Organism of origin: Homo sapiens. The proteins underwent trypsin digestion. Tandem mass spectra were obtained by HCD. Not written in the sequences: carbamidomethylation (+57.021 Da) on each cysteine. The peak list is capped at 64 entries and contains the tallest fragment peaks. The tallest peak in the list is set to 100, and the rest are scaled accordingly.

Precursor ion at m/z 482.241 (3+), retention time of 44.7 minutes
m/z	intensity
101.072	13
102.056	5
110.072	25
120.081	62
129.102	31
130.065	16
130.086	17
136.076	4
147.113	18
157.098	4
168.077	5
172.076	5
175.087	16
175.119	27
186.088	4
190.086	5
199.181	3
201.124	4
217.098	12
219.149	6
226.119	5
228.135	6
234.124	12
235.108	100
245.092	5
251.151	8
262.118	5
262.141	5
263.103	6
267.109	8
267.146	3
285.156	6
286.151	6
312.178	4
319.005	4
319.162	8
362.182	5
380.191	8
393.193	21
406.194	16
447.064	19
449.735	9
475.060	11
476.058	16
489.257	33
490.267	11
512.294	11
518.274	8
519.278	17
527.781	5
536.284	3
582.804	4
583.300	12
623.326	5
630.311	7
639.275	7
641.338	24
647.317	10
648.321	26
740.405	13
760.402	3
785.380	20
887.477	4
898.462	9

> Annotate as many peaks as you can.
147.113 is y(1) +K, 262.141 is y(2) +D, 319.162 is y(3) +G, 406.194 is y(4) +S, 519.278 is y(5) +L, 648.321 is y(6) +E, 785.380 is y(7) +H, 393.193 is y(7)++, 898.462 is y(8) +L, 449.735 is y(8)++, 527.781 is y(10)++ +GV, 263.103 is b(2) +DF, 129.102 is y(1)-H2O, 130.086 is y(1)-NH3, 630.311 is y(6)-H2O, 490.267 is y(9)-H2O++, 582.804 is y(11)-H2O++, 583.300 is y(11)-NH3++, 245.092 is b(2)-H2O, 235.108 is a(2), 157.098 is int GV, 186.088 is int QG, 201.124 is int LS, 251.151 is int LH, 267.109 is int HE, 285.156 is int QGV, 362.182 is int LHE-H2O, 380.191 is int LHE, 101.072 is immonium Q, 102.056 is immonium E, 110.072 is immonium H, 120.081 is immonium F

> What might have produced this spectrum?
- DFQGVLHELSGDK, probability 0.99

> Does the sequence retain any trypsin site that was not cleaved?
The peptide contains none.

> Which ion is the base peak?
The identity of the m/z 235.108 peak is a(2): the first 2 residues (DF), charge 1+, minus CO.